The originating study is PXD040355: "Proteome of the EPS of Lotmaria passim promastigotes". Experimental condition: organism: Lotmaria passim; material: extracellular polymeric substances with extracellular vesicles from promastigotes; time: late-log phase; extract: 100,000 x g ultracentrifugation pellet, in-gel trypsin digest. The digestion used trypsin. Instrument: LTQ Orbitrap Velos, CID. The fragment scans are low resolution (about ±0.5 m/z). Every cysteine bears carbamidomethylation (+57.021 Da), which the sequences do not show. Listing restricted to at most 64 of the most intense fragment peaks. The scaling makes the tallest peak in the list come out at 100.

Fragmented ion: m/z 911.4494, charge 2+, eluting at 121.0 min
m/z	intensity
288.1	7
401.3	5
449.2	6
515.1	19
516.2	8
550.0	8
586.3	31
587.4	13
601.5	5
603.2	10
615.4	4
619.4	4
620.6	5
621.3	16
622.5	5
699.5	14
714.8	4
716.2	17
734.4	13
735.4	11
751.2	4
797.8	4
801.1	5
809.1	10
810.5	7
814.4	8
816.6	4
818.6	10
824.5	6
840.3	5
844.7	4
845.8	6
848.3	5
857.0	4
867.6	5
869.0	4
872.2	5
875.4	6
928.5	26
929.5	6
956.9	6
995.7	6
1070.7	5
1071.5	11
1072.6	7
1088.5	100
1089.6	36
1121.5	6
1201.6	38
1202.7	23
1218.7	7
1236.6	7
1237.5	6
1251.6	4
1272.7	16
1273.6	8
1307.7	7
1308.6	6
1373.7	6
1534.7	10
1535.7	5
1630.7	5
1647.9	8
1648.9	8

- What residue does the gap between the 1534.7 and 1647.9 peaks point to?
  The gap comes to 113.2. The residue that fits is leucine or isoleucine (L/I), residue mass 113.1.

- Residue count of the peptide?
  Its length is 16 residues.

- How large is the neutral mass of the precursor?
  1820.884 Da, which is the difference m/z − 1.00728 multiplied by 2.

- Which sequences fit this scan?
  DAFDTAICNDLANILR - firm

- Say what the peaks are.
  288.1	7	y2
401.3	5	y3
449.2	6	b4
515.1	19	y4
516.2	8	y4 isotope
550.0	8	?
586.3	31	y5
587.4	13	y5 isotope
601.5	5	y10++
603.2	10	b6-H2O
615.4	4	?
619.4	4	?
620.6	5	?
621.3	16	b6
622.5	5	b6 isotope
699.5	14	y6
714.8	4	?
716.2	17	b7-H2O
734.4	13	b7
735.4	11	?
751.2	4	?
797.8	4	?
801.1	5	?
809.1	10	?
810.5	7	?
814.4	8	y7
816.6	4	?
818.6	10	y14++
824.5	6	?
840.3	5	?
844.7	4	?
845.8	6	?
848.3	5	?
857.0	4	?
867.6	5	?
869.0	4	?
872.2	5	?
875.4	6	?
928.5	26	y8
929.5	6	y8 isotope
956.9	6	?
995.7	6	?
1070.7	5	?
1071.5	11	y9-NH3
1072.6	7	y9-NH3 isotope
1088.5	100	y9
1089.6	36	y9 isotope
1121.5	6	?
1201.6	38	y10
1202.7	23	y10 isotope
1218.7	7	b11-H2O
1236.6	7	b11
1237.5	6	b11 isotope
1251.6	4	?
1272.7	16	y11
1273.6	8	y11 isotope
1307.7	7	b12
1308.6	6	b12 isotope
1373.7	6	y12
1534.7	10	b14
1535.7	5	b14 isotope
1630.7	5	b15-NH3
1647.9	8	b15
1648.9	8	b15 isotope

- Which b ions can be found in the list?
  b4, b6, b7, b11, b12, b14 and b15.

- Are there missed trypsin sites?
  Missed sites: 0.

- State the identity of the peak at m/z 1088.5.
  At m/z 1088.5: y9, corresponding to the last 9 residues (CNDLANILR), charge 1+.

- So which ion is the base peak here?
  Peak at m/z 1088.5, assigned y9: the last 9 residues (CNDLANILR), charge 1+.